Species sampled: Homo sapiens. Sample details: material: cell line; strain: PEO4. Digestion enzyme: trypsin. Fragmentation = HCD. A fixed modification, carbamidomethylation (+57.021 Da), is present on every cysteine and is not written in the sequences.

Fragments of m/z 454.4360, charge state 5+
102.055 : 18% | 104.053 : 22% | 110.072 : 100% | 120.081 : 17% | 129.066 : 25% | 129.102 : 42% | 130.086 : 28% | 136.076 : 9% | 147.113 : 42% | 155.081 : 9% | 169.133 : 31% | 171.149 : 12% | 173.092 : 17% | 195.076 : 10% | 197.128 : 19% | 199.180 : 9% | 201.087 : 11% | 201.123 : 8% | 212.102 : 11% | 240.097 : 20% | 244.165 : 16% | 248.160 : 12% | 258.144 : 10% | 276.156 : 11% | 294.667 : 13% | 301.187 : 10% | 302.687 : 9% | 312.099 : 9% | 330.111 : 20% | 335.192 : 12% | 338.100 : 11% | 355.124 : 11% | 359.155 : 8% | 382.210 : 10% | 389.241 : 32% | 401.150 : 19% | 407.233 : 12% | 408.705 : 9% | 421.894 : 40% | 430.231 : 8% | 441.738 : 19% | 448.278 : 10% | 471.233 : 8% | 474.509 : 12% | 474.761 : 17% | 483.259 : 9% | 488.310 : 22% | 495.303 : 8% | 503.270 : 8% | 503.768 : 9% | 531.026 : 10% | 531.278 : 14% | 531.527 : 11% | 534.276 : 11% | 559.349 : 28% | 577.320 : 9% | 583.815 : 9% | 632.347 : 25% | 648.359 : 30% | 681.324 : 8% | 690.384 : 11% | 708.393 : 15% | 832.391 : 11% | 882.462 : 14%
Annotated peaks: 110.072: immonium H, 129.102: y1-18, 147.113: y1, 421.894: y12^3, 648.359: y6, 130.086: y1-17, 632.347: y12^2, 240.097: b2-18, 441.738: y8^2, 102.055: a1, 882.462: y8, 248.160: y2, 335.192: y3, 534.276: y10^2, 355.124: b3-18, 448.278: y4, 382.210: internal PVAN, 583.815: y11^2, 577.320: y5, 495.303: internal QRPL
Suggested sequence: EQDQRPLHPVANPHAEISTK as its M+1 isotope 0.90
Modifications: none | Molecular formula: C97H155N31O32 | Monoisotopic mass: 2266.1454 Da | Explained intensity: 44% | Species: Homo sapiens | Observed mass: 2267.144 Da (M+1 peak) | Order taken from the database: E1-H8, A11-N12, P13-H14